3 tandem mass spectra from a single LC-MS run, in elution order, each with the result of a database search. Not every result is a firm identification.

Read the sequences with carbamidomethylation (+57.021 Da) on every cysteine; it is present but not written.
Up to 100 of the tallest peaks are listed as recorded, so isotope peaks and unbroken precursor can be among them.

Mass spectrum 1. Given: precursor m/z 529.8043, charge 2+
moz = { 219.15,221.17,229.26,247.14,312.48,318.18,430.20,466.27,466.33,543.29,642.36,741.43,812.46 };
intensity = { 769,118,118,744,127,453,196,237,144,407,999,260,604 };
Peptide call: VFAVVITD(-h2o)GR
Estimated probability: 50%
Close rivals: VFAVVIT(-h2o)DGR (40%)
Fragment ions, taking the likeliest candidate: 642.36: y6, 219.15: a2, 247.14: b2, 812.46: y8, 318.18: b3, 543.29: y5, 741.43: y7, 430.20: y4

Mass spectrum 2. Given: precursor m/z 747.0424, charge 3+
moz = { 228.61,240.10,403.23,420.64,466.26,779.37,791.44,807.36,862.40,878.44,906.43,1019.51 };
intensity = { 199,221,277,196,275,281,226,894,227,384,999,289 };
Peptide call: (fo)-LGEHNIDVLEGNEQFINAAK
Estimated probability: 30%
Close rivals: none of these (70%)
Fragment ions: 906.43: b8, 807.36: b7, 878.44: a8, 1019.51: b9, 779.37: a7, 403.23: y4, 862.40: b15++, 791.44: y7

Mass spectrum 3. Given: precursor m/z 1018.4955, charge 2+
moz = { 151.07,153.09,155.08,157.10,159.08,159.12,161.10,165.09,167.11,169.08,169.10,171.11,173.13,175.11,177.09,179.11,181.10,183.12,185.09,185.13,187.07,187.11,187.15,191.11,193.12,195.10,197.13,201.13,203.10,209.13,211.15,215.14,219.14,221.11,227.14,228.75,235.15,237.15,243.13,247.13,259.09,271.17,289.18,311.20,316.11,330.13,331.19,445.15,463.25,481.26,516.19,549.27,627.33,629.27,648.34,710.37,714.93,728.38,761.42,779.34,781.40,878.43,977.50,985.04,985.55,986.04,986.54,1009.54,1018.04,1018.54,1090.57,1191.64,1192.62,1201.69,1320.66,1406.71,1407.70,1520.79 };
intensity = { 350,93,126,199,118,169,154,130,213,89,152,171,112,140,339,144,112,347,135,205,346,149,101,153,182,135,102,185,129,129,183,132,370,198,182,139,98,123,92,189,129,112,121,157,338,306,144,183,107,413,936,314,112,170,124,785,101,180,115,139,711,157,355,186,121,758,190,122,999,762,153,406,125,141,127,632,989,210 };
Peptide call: DAEEAISQTIDT(fo)IVDM(ox)IK
Estimated probability: 15%
Close rivals: DAEEAISQT(fo)IDTIVDM(ox)IK (15%); DAEEAISQTIDTIVDM(ox)IK(fo) (10%); none of these (60%)
Fragment ions, taking the likeliest candidate: 1407.70: y12, 516.19: b5, 187.07: b2, 316.11: b3, 330.13: internal-AEE, 1520.79: y13, 445.15: b4, 629.27: b6, 1320.66: y11, 1192.62: y10, 159.08: a2

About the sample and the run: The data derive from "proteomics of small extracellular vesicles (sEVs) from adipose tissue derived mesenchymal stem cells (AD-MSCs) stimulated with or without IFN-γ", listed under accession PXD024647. Sample organism: Homo sapiens. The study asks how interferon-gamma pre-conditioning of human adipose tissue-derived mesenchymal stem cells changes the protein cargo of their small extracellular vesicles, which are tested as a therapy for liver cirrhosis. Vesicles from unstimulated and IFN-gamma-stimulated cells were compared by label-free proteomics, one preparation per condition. Protein digestion was performed with trypsin. Acquisition was done on Q Exactive HF.